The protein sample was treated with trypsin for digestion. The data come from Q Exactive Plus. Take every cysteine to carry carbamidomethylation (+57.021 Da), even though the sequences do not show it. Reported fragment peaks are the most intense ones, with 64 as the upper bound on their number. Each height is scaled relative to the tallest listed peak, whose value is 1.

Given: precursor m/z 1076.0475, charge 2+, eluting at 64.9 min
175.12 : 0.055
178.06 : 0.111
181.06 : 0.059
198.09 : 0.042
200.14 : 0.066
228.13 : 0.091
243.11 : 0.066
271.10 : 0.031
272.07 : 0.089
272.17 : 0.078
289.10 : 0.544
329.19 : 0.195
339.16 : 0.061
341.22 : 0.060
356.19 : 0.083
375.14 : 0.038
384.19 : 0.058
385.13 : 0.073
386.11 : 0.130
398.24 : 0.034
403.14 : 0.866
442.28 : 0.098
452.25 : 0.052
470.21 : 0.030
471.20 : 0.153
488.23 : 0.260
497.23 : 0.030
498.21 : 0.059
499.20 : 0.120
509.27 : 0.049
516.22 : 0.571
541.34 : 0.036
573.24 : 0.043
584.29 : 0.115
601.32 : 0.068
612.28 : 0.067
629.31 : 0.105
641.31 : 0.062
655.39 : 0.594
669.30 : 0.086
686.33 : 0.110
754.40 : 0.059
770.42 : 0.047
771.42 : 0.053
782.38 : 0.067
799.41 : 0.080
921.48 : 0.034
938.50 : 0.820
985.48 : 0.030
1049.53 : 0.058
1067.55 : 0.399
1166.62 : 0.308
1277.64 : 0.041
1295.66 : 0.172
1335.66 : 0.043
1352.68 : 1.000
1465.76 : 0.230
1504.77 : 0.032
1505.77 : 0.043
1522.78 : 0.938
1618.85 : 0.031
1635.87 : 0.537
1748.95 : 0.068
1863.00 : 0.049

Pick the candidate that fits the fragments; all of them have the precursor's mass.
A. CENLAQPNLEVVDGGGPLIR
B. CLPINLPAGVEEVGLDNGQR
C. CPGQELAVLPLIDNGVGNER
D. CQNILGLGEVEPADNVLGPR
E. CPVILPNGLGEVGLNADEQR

D; CQNILGLGEVEPADNVLGPR. b and y ions matched in the spectrum: 1 for A, 1 for B, 1 for C, 24 for D and 1 for E.

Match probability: 99%
Fragment annotation:
175.12: y1+ +R
272.17: y2+ +P
329.19: y3+ +G
442.28: y4+ +L
541.34: y5+ +V
655.39: y6+ +N
770.42: y7+ +D
938.50: y9+ +PA
1067.55: y10+ +E
1166.62: y11+ +V
1295.66: y12+ +E
1352.68: y13+ +G
1465.76: y14+ +L
1522.78: y15+ +G
1635.87: y16+ +L
1748.95: y17+ +I
1863.00: y18+ +N
289.10: b2+ +CQ
403.14: b3+ +N
516.22: b4+ +I
629.31: b5+ +L
686.33: b6+ +G
799.41: b7+ +L
985.48: b9+ +GE
921.48: y9-NH3+
1049.53: y10-H2O+
1277.64: y12-H2O+
1335.66: y13-NH3+
1504.77: y15-H2O+
1505.77: y15-NH3+
1618.85: y16-NH3+
272.07: b2-NH3+
385.13: b3-H2O+
386.11: b3-NH3+
498.21: b4-H2O+
499.20: b4-NH3+
612.28: b5-NH3+
669.30: b6-NH3+
782.38: b7-NH3+
375.14: a3+
488.23: a4+
601.32: a5+
771.42: a7+
200.14: internal NI-CO
228.13: internal NI
243.11: internal QN
341.22: internal NIL
356.19: internal QNI
398.24: internal NILG